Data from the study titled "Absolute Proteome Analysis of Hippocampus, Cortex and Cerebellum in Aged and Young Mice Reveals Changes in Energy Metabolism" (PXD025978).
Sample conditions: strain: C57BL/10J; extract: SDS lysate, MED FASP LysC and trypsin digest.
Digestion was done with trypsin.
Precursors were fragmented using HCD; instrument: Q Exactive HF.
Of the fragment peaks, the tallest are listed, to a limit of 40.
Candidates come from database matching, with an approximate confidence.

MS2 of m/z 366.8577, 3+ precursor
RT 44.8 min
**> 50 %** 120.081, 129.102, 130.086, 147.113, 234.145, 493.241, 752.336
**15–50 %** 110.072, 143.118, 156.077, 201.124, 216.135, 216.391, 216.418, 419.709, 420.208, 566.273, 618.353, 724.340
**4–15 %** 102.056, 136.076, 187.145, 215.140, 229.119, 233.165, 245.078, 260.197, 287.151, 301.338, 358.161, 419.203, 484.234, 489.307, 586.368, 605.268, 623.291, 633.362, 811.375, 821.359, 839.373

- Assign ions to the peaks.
  y1 = 147.113, y2 = 234.145, y4 = 420.208, y7^2 = 419.709, y8^2 = 493.241, y1-H2O = 129.102, y1-NH3 = 130.086, y2-H2O = 216.135, y8-H2O^2 = 484.234, a2 = 233.165, internal RFD = 419.203, internal FRFD = 566.273, immonium E = 102.056, immonium F = 120.081

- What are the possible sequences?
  {"LFRFDGESK": "confident"}